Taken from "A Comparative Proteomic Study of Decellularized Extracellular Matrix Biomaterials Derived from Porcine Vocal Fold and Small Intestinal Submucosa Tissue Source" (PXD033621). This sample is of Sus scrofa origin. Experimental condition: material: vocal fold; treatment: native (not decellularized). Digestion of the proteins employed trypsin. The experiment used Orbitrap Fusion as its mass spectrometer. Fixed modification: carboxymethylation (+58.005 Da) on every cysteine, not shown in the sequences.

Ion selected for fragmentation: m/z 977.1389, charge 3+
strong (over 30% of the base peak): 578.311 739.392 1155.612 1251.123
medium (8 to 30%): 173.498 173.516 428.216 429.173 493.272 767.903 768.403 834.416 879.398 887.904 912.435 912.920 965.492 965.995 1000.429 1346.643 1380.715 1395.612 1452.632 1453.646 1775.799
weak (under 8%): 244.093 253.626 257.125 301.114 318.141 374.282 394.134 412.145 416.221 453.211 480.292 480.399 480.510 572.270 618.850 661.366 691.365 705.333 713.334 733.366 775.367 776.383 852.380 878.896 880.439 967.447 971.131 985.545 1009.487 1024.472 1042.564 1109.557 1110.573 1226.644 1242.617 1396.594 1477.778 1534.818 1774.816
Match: unidentified
Neutral mass: 2928.395 Da